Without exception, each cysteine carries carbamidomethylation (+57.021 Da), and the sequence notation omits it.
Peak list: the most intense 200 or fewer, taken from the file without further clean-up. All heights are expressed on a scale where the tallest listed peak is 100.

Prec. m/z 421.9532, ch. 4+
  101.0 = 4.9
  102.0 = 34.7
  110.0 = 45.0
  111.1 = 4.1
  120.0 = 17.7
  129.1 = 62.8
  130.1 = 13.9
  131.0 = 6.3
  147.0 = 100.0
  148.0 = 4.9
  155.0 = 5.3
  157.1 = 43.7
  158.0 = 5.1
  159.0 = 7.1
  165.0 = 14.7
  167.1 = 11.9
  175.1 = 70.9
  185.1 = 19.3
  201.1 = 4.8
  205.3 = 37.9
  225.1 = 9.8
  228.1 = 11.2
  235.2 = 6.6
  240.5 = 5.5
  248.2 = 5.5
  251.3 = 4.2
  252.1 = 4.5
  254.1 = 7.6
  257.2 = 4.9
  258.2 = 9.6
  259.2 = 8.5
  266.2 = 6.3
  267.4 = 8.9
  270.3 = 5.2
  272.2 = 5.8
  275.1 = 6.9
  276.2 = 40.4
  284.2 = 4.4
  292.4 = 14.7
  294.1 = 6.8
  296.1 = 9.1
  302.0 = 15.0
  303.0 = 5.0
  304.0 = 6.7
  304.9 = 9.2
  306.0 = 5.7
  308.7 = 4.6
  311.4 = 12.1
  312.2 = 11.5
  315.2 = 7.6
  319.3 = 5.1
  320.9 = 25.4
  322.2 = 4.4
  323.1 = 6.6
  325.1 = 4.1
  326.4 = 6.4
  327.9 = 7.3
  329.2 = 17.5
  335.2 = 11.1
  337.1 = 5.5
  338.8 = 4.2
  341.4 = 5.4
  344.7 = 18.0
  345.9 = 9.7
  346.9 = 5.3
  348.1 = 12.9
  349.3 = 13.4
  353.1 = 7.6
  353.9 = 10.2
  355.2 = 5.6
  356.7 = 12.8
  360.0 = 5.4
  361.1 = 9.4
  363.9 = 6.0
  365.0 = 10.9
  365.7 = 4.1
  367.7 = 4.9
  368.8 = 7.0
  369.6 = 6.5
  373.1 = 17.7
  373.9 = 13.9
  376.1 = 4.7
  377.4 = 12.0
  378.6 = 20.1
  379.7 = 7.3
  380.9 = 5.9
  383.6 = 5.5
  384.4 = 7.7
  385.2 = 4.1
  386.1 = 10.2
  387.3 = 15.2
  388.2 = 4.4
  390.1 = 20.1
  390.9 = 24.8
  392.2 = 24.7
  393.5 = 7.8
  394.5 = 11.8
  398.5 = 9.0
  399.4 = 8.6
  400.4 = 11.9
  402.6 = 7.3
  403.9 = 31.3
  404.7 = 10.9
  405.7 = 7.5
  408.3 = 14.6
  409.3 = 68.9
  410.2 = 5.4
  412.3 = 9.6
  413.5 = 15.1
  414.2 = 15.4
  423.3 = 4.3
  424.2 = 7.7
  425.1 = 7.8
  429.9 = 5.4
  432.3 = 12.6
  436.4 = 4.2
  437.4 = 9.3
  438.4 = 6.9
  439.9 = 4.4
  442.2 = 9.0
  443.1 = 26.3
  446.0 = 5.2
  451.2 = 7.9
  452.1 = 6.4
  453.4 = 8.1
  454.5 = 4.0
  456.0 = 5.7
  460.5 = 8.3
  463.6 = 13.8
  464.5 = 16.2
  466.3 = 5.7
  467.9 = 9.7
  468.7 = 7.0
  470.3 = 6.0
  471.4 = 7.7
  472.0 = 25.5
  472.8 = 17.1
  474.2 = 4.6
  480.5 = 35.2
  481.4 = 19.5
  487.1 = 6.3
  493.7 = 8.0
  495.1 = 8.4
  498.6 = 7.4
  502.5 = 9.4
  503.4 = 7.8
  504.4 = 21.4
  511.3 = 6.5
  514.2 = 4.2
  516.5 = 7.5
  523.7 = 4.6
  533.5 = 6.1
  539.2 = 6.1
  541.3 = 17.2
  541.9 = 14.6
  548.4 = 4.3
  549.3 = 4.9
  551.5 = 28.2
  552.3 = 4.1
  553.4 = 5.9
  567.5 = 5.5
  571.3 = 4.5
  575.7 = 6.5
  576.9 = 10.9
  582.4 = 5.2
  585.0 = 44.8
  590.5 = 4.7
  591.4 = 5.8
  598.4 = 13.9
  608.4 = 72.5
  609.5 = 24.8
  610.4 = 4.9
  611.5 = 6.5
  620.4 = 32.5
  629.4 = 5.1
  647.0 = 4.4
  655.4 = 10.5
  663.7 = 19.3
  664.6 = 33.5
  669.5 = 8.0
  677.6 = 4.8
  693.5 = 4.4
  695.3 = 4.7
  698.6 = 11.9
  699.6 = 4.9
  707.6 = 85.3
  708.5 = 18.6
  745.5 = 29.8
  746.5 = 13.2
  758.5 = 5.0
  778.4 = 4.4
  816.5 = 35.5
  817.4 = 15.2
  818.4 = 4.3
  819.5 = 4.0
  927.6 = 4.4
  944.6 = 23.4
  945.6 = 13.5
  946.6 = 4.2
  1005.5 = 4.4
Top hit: SSPSSASHQAHGAAPHR
Posterior probability: 99%
Formula: C68H105N27O24; Monoisotopic mass: 1683.7826 Da; Precursor error: +0.7 ppm; Bonds covered: 11 of 16; Source protein: Polo kinase (TGME49_252500, S8F7N5); Protein positions: 216-232; Precursor neutral mass: 1683.784 Da; Residues the ladder does not order: S1-P3, P15-R17
Matched peaks: 110.0 = imm(H), 147.0 = a2, 175.1 = y1 or b2, 205.3 = y3^2, 272.2 = b3, 276.2 = y5^2, 409.3 = y3, 410.2 = y3 M+1, 480.5 = y4, 541.3 = y10^2, 551.5 = y5, 552.3 = y5 M+1, 585.0 = y11^2, 608.4 = y6, 609.5 = y6 M+1, 620.4 = y12^2, 707.6 = y14^2, 745.5 = y7, 746.5 = y7 M+1, 816.5 = y8, 817.4 = y8 M+1, 944.6 = y9, 945.6 = y9 M+1

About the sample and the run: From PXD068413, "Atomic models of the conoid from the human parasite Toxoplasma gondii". The sample was taken from Toxoplasma gondii. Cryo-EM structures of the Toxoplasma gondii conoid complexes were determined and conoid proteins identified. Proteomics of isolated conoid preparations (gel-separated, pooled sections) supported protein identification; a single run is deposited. Digestion was done with trypsin. MS used: Orbitrap Eclipse. Low-resolution MS/MS; allow 0.5 m/z on fragment masses.